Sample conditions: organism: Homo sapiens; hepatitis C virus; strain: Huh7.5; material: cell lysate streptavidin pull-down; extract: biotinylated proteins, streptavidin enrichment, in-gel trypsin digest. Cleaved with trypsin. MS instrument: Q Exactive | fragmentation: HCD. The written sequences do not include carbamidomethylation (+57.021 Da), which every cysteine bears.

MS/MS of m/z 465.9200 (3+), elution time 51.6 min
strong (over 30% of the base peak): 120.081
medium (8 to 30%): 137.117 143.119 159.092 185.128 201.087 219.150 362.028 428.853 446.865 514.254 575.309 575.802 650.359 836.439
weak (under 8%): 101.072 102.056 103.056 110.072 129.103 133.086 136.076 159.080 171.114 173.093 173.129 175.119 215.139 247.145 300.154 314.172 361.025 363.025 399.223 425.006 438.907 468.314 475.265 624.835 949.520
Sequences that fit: {"FVAELWK(+8.01)DVDR(+10.01)": "confident, 99%"}
Monoisotopic mass: 1394.7313 Da
Mass error: +4.9 ppm
Explained intensity: 72%
Protein match: Myosin-10 (MYH10, P35580)
Order taken from the database: A3-E4
Labelled peaks:
immonium E 102.056
immonium F 120.081
internal VA-CO 143.119
immonium W 159.092
internal VA 171.114
internal AE-CO 173.093
y1 185.128
internal AE 201.087
a2 219.150
b2 247.145
y2 300.154
internal AEL 314.172
y3 399.223
y7++ 475.265
y4 514.254
y9++ 575.309
y10++ 624.835
y5 650.359
y6 836.439
y7 949.520